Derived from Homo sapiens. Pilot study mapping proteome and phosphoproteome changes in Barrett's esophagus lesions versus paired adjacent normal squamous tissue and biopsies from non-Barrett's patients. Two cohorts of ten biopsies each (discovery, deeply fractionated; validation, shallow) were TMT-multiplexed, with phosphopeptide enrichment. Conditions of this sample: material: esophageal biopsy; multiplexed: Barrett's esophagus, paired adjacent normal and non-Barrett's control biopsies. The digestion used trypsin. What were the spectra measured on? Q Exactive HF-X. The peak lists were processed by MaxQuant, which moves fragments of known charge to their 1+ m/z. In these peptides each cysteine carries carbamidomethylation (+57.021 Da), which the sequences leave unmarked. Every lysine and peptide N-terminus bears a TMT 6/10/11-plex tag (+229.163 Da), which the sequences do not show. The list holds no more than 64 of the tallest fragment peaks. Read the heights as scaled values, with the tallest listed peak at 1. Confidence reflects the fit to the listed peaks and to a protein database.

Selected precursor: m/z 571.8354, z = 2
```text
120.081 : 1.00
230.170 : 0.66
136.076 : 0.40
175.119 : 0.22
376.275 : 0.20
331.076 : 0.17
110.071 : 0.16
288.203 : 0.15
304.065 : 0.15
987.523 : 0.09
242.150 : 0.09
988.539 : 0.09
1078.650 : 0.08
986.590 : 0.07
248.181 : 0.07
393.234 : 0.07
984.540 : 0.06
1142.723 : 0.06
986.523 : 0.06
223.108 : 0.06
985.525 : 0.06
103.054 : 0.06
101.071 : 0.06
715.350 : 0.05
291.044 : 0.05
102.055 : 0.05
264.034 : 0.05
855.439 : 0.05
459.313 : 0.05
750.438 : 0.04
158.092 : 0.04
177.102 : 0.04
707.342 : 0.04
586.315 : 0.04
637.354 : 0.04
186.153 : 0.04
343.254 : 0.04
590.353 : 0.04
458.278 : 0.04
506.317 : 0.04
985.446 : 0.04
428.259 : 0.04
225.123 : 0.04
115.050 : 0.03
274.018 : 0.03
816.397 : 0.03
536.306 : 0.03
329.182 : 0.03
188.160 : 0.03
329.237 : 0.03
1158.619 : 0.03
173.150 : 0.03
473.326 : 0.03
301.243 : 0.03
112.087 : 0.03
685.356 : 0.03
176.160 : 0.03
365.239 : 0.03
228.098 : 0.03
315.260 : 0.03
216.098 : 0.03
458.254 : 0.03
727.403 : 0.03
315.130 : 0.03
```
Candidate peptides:
1. YLMAFLR (95%)
Monoisotopic mass: 1141.6521 Da
Intensity explained: 49%
Bond coverage: 5 of 6
Fragment annotation: Imm-R-NH3 112.09 | Imm-F 120.08 | Imm-Y 136.08 | y1-NH3 158.09 | y1 175.12 | tag ion 230.17 | y2 288.20 | a1 365.24 | b1 393.23 | b2 506.32 | b3 637.35 | y6 750.44